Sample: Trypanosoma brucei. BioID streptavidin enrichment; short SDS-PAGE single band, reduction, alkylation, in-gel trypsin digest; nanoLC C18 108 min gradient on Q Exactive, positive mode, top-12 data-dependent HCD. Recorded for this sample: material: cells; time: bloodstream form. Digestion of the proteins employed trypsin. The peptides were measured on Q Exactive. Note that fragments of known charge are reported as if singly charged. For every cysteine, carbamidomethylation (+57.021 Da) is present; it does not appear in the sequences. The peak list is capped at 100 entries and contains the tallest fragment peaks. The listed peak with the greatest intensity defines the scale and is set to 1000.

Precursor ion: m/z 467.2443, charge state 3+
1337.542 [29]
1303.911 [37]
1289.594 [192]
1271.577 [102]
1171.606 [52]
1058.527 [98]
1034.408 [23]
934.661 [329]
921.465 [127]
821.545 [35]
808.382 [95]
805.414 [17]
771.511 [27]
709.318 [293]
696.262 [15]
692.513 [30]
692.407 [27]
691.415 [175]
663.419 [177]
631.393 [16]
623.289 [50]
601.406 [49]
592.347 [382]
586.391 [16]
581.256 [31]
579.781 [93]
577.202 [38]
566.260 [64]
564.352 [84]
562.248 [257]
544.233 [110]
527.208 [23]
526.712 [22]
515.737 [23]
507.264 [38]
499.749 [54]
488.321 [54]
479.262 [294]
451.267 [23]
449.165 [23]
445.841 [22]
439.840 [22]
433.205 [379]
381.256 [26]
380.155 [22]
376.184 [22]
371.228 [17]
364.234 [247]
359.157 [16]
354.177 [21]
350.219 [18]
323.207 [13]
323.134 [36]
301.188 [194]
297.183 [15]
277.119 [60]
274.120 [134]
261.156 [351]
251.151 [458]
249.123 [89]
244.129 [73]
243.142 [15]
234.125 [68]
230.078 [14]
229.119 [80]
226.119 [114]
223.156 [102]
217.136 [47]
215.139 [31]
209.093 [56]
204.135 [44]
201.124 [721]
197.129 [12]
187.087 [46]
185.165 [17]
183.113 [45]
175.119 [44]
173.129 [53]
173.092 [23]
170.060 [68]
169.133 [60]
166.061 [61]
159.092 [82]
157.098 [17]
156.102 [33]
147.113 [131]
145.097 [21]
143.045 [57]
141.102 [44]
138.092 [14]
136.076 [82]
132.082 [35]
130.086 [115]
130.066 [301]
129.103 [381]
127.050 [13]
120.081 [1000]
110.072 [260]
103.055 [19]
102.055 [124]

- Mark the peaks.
  102.06 (immonium E); 110.07 (immonium H); 120.08 (immonium F); 129.10 (y1-H2O); 130.09 (y1-NH3); 147.11 (y1); 201.12 (a2); 223.16 (int. LH-CO); 229.12 (b2); 230.08 (int. DN); 244.13 (y2-NH3); 249.12 (int. FE-CO); 251.15 (int. LH); 261.16 (y2); 277.12 (int. FE); 350.22 (int. HLV); 359.16 (y3-NH3); 364.23 (int. LLH); 376.18 (y3); 433.21 (y4); 449.17 (int. FEGD); 451.27 (a4); 479.26 (b4); 544.23 (y5-H2O); 562.25 (y5); 564.35 (a5); 592.35 (b5); 663.42 (a6); 691.42 (b6); 709.32 (y6); 808.38 (y7); 921.47 (y8); 1058.53 (y9); 1171.61 (y10)

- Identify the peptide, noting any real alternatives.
  DLLHLVFEGDNK
Probability: 0.99

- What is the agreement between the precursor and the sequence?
  The m/z should be 467.2454 in theory, so the error is -2.3 ppm.

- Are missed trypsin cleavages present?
  The peptide contains none.

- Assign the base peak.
  m/z 120.081 corresponds to immonium F, i.e. the immonium ion of phenylalanine.

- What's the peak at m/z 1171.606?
  It is y10 at m/z 1171.606: the last 10 residues (LHLVFEGDNK), charge 1+.